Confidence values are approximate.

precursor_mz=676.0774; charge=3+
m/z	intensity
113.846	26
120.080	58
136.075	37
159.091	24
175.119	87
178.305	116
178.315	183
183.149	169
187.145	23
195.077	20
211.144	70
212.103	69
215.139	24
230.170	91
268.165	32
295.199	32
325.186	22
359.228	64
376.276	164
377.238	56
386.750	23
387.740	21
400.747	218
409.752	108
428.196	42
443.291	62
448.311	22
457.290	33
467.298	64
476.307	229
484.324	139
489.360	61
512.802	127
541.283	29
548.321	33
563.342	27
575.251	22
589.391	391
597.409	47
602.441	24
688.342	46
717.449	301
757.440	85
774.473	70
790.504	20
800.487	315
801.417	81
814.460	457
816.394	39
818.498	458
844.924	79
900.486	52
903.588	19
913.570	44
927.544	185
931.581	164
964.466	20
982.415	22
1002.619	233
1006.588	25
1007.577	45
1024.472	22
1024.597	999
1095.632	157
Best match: (+229.16)-FVIQTLAPLGC(+57.02)LPIVR, very strong
PTMs: a TMT 6/10/11-plex tag on the N-terminus and carbamidomethylation on C11; Elemental formula: C92[13C]4H161N22[15N]O22S; Precursor mass error: +4.5 ppm; Cleavages seen: 13 of 15; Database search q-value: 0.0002
Peak annotations:
* 175.119 = y1
* 484.324 = y4
* 597.409 = y5
* 757.440 = y6
* 814.460 = y7
* 927.544 = y8
* 1024.597 = y9
* 512.802 = y9^2+
* 1095.632 = y10
* 548.321 = y10^2+
* 377.238 = b1
* 476.307 = b2
* 589.391 = b3
* 717.449 = b4
* 818.498 = b5
* 931.581 = b6
* 1002.619 = b7
* 467.298 = y4-17
* 1007.577 = y9-17
* 800.487 = b5-18
* 913.570 = b6-18
* 448.311 = a2
* 790.504 = a5
* 903.588 = a6
* 183.149 = int(PL-28)
* 187.145 = int(TL-28)
* 211.144 = int(PL)
* 215.139 = int(TL)
* 268.165 = int(PLG)
* 428.196 = int(PLGC(+57.02))
* 541.283 = int(PLGC(+57.02)L)
* 120.080 = imm. F
* 230.170 = whole tag

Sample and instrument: Origin (species): Arabidopsis thaliana. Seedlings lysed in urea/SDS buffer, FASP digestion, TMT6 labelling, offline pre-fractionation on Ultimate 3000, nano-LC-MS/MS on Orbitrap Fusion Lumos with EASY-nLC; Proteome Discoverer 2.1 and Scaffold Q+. The sample: strain: Col-4; material: seedlings; genotype: wild type; medium: half-strength Murashige and Skoog, 1% sucrose, agar; fraction: 5. The peptides result from digestion with trypsin. MS2 spectra: HCD, acquired on Orbitrap Fusion Lumos.